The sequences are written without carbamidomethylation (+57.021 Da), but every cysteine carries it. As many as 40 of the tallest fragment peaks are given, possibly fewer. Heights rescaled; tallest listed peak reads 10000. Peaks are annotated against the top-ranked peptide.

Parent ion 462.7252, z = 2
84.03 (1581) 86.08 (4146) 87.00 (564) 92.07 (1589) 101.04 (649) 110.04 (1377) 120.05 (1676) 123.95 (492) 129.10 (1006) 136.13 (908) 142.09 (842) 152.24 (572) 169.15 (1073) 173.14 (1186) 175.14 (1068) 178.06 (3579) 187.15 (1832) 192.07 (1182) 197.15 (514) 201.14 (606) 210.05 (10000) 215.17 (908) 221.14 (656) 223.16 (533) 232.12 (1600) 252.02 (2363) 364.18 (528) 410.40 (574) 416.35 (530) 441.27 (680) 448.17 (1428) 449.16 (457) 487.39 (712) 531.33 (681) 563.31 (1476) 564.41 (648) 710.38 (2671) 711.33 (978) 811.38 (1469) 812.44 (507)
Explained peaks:
y1 175.14
y2 232.12
y4 448.17
y5 563.31
y6 710.38
y7 811.38
b2 215.17
b2-H2O 197.15
a2 187.15
imm F 120.05
y4+i 449.16
y5+i 564.41
y6+i 711.33
y7+i 812.44
Rank 1: LTFDTDGR [near certain, 99%]
Elemental formula: C39H61N11O15
Calculated monoisotopic mass: 923.4349 Da
Bonds covered: 6 of 7
Source protein: Na+/H+ exchanger NHE1 (TGME49_259200, S8F167)
Measured neutral mass: 923.436 Da
Residues whose order the peaks leave open: T5-D6

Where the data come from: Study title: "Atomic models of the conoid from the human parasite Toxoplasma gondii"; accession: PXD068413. Organism(s): Toxoplasma gondii. Proteolytic enzyme: trypsin. MS/MS acquired on Orbitrap Eclipse. Fragment m/z values are accurate only to about 0.5.